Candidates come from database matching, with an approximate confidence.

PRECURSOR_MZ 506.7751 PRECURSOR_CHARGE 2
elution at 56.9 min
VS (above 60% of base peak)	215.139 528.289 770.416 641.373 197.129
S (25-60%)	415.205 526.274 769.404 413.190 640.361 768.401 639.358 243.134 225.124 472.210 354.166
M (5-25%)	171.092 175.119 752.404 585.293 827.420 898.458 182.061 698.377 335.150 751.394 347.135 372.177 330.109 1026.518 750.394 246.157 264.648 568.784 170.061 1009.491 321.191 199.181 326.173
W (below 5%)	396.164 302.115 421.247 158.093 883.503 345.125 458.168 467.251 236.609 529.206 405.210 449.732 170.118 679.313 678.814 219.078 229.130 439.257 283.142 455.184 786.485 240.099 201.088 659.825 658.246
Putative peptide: ELELRQD(-h2o)K - 60% / ELEAPAVAGR - 5%
Neutral mass: 1011.536 Da
Interpreted peaks (best match): 528.289 is y4, 264.648 is y4(2+), 321.191 is y5(2+), 770.416 is y6, 883.503 is y7, 243.134 is b2, 372.177 is b3, 225.124 is b2-18, 354.166 is b3-18, 467.251 is b4-18, 215.139 is a2

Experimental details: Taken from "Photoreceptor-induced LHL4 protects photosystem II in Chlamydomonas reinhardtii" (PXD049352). Source organism: Chlamydomonas reinhardtii. Mildly lysed cells crosslinked with DMTMM, thylakoids purified and separated by BN-PAGE; LHL4 bands excised, re-crosslinked, in-gel digested; 180 min LC gradient, Orbitrap Exploris 480, stepped HCD, charge 3-8. Digestion of the proteins employed trypsin. Measurements were performed with Orbitrap Exploris 480 as the instrument.